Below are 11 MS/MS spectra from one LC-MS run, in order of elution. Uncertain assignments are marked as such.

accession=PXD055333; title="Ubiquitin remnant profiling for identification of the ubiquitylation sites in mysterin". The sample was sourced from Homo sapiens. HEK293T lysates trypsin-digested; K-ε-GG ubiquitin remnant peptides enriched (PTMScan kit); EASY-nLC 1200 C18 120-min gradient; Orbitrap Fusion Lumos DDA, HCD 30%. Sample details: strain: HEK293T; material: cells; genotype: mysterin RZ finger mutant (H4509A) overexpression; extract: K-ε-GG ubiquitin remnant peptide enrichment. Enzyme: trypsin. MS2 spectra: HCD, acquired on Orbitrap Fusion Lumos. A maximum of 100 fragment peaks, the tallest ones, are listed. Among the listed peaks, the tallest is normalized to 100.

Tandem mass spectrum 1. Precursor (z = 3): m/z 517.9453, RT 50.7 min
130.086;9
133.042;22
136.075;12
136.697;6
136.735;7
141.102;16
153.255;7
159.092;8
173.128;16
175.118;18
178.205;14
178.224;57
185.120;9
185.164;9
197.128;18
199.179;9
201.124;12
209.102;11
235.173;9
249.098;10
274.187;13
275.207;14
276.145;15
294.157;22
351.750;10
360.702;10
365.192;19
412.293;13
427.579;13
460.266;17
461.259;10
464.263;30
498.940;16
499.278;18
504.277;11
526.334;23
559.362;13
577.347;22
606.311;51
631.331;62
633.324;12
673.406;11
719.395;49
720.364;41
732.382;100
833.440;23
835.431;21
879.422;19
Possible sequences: {"KAVLFC[+57.0215]LSEDK[+114.0429]K": 0.90, "KAVLFC[+57.0215]LSEDKK[+114.0429]": 0.10}
PTMs: carbamidomethylation on C6 and a diglycine remnant of ubiquitin on K11; Calculated monoisotopic mass: 1550.8127 Da; Taxon: Homo sapiens; Measured neutral mass: 1550.814 Da
Fragment ions under the best match:
504.277: y3 +DK[+114.0429]K
633.324: y4 +E
720.364: y5 +S
833.440: y6 +L
412.293: b4
559.362: b5 +F
719.395: b6 +C[+57.0215]
460.266: b8^2 +LS
130.086: y1-NH3
141.102: b3-H2O^2
133.042: immonium C(cam)

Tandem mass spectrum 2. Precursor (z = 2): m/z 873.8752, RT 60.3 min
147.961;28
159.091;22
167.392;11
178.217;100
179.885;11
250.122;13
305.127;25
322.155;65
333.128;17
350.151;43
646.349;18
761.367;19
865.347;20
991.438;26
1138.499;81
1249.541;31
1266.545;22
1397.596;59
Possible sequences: {"WYMQFDDDEK[+114.0429]QK": 0.85, "WYMQFDDDEKQK[+114.0429]": 0.15}
PTMs: a diglycine remnant of ubiquitin on K10; Calculated monoisotopic mass: 1745.7355 Da; Taxon: Homo sapiens; Measured neutral mass: 1745.736 Da
Fragment ions under the best match:
646.349: y4
761.367: y5 +D
991.438: y7 +DD
1138.499: y8 +F
1266.545: y9 +Q
1397.596: y10 +M
350.151: b2 +WY
1249.541: y9-NH3
322.155: a2
865.347: p-NH3^2
159.091: immonium W

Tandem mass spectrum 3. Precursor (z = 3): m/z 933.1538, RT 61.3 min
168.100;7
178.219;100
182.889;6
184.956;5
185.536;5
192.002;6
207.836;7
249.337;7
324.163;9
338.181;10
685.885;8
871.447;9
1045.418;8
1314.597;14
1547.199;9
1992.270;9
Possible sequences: {"SVHKVEPITK[+114.0429]HIGLVYSGMGPDYR": 0.35, "SVHK[+114.0429]VEPITKHIGLVYSGMGPDYR": 0.20}
Measured neutral mass: 2796.440 Da
Fragment ions under the best match:
338.181: y2 +YR
1314.597: y12
324.163: b3 +SVH
685.885: b11^2

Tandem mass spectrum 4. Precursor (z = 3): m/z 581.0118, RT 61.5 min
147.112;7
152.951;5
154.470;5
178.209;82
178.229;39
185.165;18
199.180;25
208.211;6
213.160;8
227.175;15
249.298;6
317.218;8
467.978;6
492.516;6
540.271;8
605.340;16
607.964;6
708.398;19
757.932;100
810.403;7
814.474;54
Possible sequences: {"ILVK[+114.0429]RDELTLEGIK": 0.85}
PTMs: a diglycine remnant of ubiquitin on K4; Calculated monoisotopic mass: 1740.0145 Da; Taxon: Homo sapiens; Measured neutral mass: 1740.014 Da
Fragment ions:
147.112: y1 +K
317.218: y3 +GI
708.398: y11^2
757.932: y12^2 +V
814.474: y13^2 +L
227.175: b2 +IL
199.180: a2
185.165: internal LV-CO
213.160: internal LV

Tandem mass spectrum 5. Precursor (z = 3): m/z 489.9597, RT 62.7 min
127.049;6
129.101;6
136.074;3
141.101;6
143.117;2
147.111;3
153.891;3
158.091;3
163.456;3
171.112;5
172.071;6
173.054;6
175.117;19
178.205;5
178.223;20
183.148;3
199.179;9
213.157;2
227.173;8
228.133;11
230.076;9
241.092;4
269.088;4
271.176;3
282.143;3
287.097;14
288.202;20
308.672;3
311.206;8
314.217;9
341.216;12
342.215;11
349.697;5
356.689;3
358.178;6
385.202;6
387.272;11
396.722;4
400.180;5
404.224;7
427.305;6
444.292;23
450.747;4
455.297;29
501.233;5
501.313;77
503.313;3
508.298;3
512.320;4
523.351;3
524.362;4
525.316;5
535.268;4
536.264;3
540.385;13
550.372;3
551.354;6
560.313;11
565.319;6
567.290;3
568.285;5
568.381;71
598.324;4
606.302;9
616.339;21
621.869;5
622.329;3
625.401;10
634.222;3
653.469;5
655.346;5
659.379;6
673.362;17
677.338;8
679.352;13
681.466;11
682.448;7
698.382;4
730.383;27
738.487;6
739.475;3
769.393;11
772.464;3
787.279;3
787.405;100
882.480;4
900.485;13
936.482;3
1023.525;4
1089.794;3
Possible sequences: {"K[+114.0429]VLIIGGGDGGVLR": 0.99}
PTMs: a diglycine remnant of ubiquitin on K1; Calculated monoisotopic mass: 1466.8569 Da; Taxon: Homo sapiens; Measured neutral mass: 1466.857 Da
Fragment ions:
175.117: y1 +R
288.202: y2 +L
387.272: y3 +V
444.292: y4 +G
501.313: y5 +G
616.339: y6 +D
308.672: y6^2
673.362: y7 +G
730.383: y8 +G
787.405: y9 +G
900.485: y10 +I
450.747: y10^2
342.215: b2 +K[+114.0429]V
455.297: b3 +L
568.381: b4 +I
681.466: b5 +I
738.487: b6 +G
158.091: y1-NH3
271.176: y2-NH3
598.324: y6-H2O
655.346: y7-H2O
356.689: y8-H2O^2
769.393: y9-H2O
385.202: y9-H2O^2
882.480: y10-H2O
550.372: b4-H2O
551.354: b4-NH3
314.217: a2
427.305: a3
540.385: a4
653.469: a5
143.117: internal IG-CO
171.112: internal IG
172.071: internal GGG
173.054: internal GD
199.179: internal LI-CO
213.157: internal VL
227.173: internal LI
228.133: internal IGG
230.076: internal GGD
287.097: internal GGGD
341.216: internal IIGG

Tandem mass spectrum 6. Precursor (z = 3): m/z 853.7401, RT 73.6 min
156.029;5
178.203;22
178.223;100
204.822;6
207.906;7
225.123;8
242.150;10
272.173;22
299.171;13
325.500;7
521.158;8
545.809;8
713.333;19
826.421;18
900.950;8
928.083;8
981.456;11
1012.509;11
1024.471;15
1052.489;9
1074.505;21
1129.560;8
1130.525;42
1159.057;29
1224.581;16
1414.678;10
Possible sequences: {"IWGTEGDSWIC[+57.0215]K[+114.0429]SVLSEGHQR": 0.90}
PTMs: carbamidomethylation on C11 and a diglycine remnant of ubiquitin on K12; Calculated monoisotopic mass: 2558.1972 Da; Taxon: Homo sapiens; Measured neutral mass: 2558.198 Da
Fragment ions:
713.333: y6
826.421: y7 +L
1012.509: y9 +SV
1414.678: y11 +C[+57.0215]K[+114.0429]
900.950: y14^2 +SWI
1130.525: y19^2
272.173: a2

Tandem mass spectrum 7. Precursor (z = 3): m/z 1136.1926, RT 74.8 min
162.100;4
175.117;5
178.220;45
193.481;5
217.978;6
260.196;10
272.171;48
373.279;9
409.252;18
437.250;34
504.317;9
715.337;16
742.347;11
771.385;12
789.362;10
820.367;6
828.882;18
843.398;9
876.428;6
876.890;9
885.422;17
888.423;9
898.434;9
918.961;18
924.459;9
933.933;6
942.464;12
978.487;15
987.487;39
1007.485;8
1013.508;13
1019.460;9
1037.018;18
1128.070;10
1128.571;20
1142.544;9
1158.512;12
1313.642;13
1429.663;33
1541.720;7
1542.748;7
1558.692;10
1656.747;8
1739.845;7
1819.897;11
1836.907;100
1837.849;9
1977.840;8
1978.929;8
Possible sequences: {"AYHEQLTVAEITNAC[+57.0215]FEPANQMVK[+114.0429]C[+57.0215]DPR": 0.90}
PTMs: carbamidomethylation on C15, a diglycine remnant of ubiquitin on K24 and carbamidomethylation on C25; Calculated monoisotopic mass: 3405.5540 Da; Taxon: Homo sapiens; Measured neutral mass: 3405.556 Da
Fragment ions:
175.117: y1 +R
272.171: y2 +P
789.362: y5 +K[+114.0429]C[+57.0215]D
888.423: y6 +V
1019.460: y7 +M
1429.663: y11
715.337: y11^2
1558.692: y12 +E
742.347: b6
843.398: b7 +T
942.464: b8 +V
1013.508: b9 +A
1142.544: b10 +E
771.385: b14^2
924.459: b8-H2O

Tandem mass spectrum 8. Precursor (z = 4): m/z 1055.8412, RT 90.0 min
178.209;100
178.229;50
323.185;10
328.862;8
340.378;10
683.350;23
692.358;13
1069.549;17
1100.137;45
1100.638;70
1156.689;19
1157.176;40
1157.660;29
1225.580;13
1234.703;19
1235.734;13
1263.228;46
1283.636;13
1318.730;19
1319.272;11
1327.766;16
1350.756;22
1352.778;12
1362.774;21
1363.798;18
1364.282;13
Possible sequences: {"NDEELNKLLGGVTIAQGGVLPNIQAVLLPKKTESHK[+114.0429]PGK": 0.30, "NDEELNKLLGGVTIAQGGVLPNIQAVLLPKK[+114.0429]TESHKPGK": 0.20, "NDEELNKLLGGVTIAQGGVLPNIQAVLLPK[+114.0429]KTESHKPGK": 0.10}
Measured neutral mass: 4219.336 Da
Fragment ions under the best match:
1350.756: y11
1100.137: y19^2
1156.689: y20^2 +L
1234.703: y22^2 +GV
1263.228: y23^2 +G
1362.774: y25^2 +AQ
1069.549: b9
692.358: b13^2
1318.730: y24-NH3^2
683.350: b13-H2O^2
1100.638: y19^2 iso1

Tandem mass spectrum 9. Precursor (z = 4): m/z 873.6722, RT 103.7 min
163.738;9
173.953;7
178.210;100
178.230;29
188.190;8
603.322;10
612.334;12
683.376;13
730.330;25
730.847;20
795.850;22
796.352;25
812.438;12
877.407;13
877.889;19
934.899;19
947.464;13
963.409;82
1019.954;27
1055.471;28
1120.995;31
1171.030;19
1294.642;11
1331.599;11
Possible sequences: {"ELAQQIQK[+114.0429]VVMALGDYMGASC[+57.0215]HAC[+57.0215]IGGTNVR": 0.90}
PTMs: a diglycine remnant of ubiquitin on K8, carbamidomethylation on C21 and carbamidomethylation on C24; Calculated monoisotopic mass: 3490.6578 Da; Taxon: Homo sapiens; Measured neutral mass: 3490.660 Da
Fragment ions:
603.322: y6
947.464: y9 +AC[+57.0215]I
1331.599: y12 +SC[+57.0215]H
730.330: y14^2 +GA
795.850: y15^2 +M
934.899: y17^2 +DY
963.409: y18^2 +G
1019.954: y19^2 +L
1055.471: y20^2 +A
1120.995: y21^2 +M
683.376: b6
812.438: b14^2
796.352: y15^2 iso1

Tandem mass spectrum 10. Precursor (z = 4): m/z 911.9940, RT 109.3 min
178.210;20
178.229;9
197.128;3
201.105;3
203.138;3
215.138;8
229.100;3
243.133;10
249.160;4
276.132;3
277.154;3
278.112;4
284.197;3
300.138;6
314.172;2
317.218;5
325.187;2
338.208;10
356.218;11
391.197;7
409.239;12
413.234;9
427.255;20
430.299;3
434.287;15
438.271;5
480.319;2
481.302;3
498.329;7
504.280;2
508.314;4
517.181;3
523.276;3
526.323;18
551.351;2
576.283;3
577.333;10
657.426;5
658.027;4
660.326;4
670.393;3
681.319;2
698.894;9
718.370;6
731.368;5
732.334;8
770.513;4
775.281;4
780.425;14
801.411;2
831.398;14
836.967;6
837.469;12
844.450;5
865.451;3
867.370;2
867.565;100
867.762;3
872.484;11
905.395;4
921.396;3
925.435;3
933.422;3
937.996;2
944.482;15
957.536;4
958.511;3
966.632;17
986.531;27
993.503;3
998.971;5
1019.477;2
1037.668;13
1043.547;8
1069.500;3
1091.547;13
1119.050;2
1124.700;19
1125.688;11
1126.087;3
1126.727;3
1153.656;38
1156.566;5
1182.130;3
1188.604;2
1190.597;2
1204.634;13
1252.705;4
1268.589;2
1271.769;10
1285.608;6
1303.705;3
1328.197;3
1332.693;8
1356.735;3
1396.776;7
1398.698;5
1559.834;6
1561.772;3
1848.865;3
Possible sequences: {"ELLAVPDNYK[+114.0429]VIFLQGGGC[+57.0215]GQFSAVPLNLIGLK": 0.99}
PTMs: a diglycine remnant of ubiquitin on K10 and carbamidomethylation on C19; Calculated monoisotopic mass: 3643.9436 Da; Taxon: Homo sapiens; Measured neutral mass: 3643.947 Da
Fragment ions:
317.218: y3 +GLK
430.299: y4 +I
657.426: y6 +NL
770.513: y7 +L
867.565: y8 +P
434.287: y8^2
966.632: y9 +V
1037.668: y10 +A
1124.700: y11 +S
1271.769: y12 +F
958.511: y19^2
243.133: b2 +EL
356.218: b3 +L
427.255: b4 +A
526.323: b5 +V
986.531: b17^2
338.208: b3-H2O
409.239: b4-H2O
508.314: b5-H2O
215.138: a2
498.329: a5
197.128: internal VP
276.132: internal QF
278.112: internal NY
284.197: internal LAV
325.187: internal PLN
438.271: internal PLNL
551.351: internal PLNLI
732.334: internal PDNYK[+114.0429]
831.398: internal PDNYK[+114.0429]V
Probable co-eluting peptide: LYNLDVFQYELYNPMALYGSVPVLLAHNPHR, 4+, precursor 912.47. Ions: b2 277.154, b3 391.197, b4 504.280, y4 523.276, y6 731.368, y7 844.450, b7 865.451, y8 957.536, b8 993.503, y10 1153.656, b9 1156.566, b10 1285.608, y13 1396.776, b11 1398.698, y14 1559.834

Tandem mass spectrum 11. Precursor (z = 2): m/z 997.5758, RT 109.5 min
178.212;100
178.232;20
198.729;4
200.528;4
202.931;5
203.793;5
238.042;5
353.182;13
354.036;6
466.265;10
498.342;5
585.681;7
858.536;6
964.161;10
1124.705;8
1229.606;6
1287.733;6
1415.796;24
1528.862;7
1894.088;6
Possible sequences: {"[-17.0265]-QQLLIGAYAK[+114.0429]ALEIIPR": 0.90}
PTMs: cyclisation to pyroglutamate on the N-terminus and a diglycine remnant of ubiquitin on K10; Calculated monoisotopic mass: 1993.1360 Da; Taxon: Homo sapiens; Measured neutral mass: 1993.137 Da
Fragment ions:
498.342: y4
1287.733: y10
1415.796: y12 +GA
1528.862: y13 +I
353.182: b3 +[-17.0265]-QQL
466.265: b4 +L